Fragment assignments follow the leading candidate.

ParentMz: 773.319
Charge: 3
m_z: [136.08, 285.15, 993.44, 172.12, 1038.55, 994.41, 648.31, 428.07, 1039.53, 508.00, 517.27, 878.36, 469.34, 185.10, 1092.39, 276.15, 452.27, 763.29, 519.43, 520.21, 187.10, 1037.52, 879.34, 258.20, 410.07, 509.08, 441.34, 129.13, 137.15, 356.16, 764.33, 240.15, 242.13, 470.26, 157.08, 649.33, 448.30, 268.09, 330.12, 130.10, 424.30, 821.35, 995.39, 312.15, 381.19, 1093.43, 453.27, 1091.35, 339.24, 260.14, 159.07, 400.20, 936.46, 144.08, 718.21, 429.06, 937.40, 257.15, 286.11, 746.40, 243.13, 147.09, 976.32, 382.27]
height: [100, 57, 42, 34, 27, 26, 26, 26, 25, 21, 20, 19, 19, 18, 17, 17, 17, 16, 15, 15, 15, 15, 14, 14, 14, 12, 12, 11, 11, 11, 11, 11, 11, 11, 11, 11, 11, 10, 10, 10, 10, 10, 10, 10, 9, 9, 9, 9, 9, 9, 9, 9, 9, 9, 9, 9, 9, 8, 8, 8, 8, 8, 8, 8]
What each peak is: 129.13 y1-H2O | 144.08 a2 | 147.09 y1 | 172.12 b2 | 257.15 a3 | 258.20 y2-H2O | 276.15 y2 | 285.15 b3 | 381.19 b4-NH3 | 448.30 y4 | 452.27 b5-NH3 | 469.34 b5 | 517.27 y5-H3PO4 | 648.31 y6-H3PO4 | 649.33 y6-H3PO4 isotope | 746.40 y6 | 763.29 y7-H3PO4 | 878.36 y8-H3PO4 | 976.32 y8 | 993.44 y9-H3PO4 | 994.41 y9-H3PO4 isotope | 1037.52 b21-H3PO4 2+ | 1091.35 y9 | 1092.39 y10-H3PO4 | 1093.43 y10-H3PO4 isotope
Assignment: NGILAIEGTGSDVDDDMS[Phospho]GDEK, probability 99%
Elemental formula: C89H145N24O44PS | Share of listed intensity explained: 44% | Neutral mass: 2316.935 Da | Order taken from the database: N1-G2, L4-A5, I6-V13, M17-S18, G19-D20

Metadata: The sample was prepared from Mus musculus. Instrument used: Orbitrap Fusion Lumos. Low-resolution MS/MS; allow 0.5 m/z on fragment masses.